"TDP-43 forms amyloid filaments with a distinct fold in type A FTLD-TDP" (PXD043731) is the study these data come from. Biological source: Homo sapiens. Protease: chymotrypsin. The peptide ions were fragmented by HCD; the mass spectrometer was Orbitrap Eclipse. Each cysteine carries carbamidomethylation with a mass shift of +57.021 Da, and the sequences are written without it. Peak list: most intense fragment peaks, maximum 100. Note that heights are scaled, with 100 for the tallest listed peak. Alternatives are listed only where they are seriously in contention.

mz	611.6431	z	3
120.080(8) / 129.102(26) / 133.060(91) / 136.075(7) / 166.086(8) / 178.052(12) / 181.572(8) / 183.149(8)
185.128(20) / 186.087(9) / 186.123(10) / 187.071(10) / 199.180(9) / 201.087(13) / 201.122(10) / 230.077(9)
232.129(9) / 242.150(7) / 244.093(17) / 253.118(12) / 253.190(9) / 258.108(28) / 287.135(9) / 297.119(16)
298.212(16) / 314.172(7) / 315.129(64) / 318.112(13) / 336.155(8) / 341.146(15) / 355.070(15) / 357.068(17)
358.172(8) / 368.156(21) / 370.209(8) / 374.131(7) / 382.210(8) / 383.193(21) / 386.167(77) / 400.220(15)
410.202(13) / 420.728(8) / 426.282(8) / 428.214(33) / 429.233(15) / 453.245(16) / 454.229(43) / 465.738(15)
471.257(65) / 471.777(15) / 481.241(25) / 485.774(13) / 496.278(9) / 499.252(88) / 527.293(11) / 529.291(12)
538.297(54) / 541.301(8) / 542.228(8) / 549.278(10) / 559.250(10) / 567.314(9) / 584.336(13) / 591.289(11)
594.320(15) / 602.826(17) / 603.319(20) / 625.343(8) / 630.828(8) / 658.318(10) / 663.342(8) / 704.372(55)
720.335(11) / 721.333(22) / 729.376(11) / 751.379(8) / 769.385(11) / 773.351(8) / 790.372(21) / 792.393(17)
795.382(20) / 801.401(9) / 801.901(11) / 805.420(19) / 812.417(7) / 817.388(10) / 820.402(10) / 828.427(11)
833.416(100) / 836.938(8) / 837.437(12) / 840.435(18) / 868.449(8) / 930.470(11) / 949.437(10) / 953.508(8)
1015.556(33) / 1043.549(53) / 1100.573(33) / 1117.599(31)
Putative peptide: IGVRYDEPLGKNDGSVN - confident
Mods: none
Molecular formula: C78H125N23O28
Explained intensity: 29%
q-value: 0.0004
Protein match: Tubulin-folding cofactor B (TBCB, Q99426)
Measured neutral mass: 1831.907 Da
Residues whose order the peaks leave open: I1-R4, Y5-D6, K11-D13, G14-S15
Explained peaks: y1 = 133.060, y2 = 232.129, y8 = 790.372, b4 = 426.282, b6 = 704.372, b7 = 833.416, b8 = 930.470, b8^2+ = 465.738, b9 = 1043.549, b10 = 1100.573, b13^2+ = 729.376, b15^2+ = 801.401, y4-H2O = 358.172, y8-NH3 = 773.351, b12-NH3^2+ = 663.342, b15-H2O^2+ = 792.393, a7 = 805.420, a9 = 1015.556, internal-NDGS = 374.131, Imm-Y = 136.075, b15^2+ M+1 = 801.901